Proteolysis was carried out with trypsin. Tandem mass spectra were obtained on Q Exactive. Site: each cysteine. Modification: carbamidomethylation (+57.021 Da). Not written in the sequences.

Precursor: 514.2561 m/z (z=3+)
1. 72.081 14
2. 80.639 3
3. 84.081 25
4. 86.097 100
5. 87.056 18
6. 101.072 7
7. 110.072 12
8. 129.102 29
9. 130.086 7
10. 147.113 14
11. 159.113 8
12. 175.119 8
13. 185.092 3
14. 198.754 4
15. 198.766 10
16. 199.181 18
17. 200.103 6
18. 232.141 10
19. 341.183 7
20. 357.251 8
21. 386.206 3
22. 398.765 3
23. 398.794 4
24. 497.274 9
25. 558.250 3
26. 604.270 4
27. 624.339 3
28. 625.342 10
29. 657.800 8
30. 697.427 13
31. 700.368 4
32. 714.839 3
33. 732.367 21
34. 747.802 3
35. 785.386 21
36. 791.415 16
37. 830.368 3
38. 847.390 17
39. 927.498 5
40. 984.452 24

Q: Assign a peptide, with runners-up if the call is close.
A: ILAQMHDKNEEGR
How sure: 0.99
Also possible: none found

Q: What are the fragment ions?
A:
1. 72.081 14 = unknown
2. 80.639 3 = unknown
3. 84.081 25 = immonium K-NH3
4. 86.097 100 = immonium L/I
5. 87.056 18 = immonium N
6. 101.072 7 = immonium Q
7. 110.072 12 = immonium H
8. 129.102 29 = unknown
9. 130.086 7 = unknown
10. 147.113 14 = unknown
11. 159.113 8 = unknown
12. 175.119 8 = y1
13. 185.092 3 = unknown
14. 198.754 4 = unknown
15. 198.766 10 = unknown
16. 199.181 18 = a2
17. 200.103 6 = internal AQ
18. 232.141 10 = y2
19. 341.183 7 = unknown
20. 357.251 8 = unknown
21. 386.206 3 = unknown
22. 398.765 3 = unknown
23. 398.794 4 = unknown
24. 497.274 9 = unknown
25. 558.250 3 = y9++
26. 604.270 4 = y5
27. 624.339 3 = unknown
28. 625.342 10 = unknown
29. 657.800 8 = y11++
30. 697.427 13 = unknown
31. 700.368 4 = unknown
32. 714.839 3 = unknown
33. 732.367 21 = y6
34. 747.802 3 = unknown
35. 785.386 21 = unknown
36. 791.415 16 = unknown
37. 830.368 3 = y7-NH3
38. 847.390 17 = y7
39. 927.498 5 = unknown
40. 984.452 24 = y8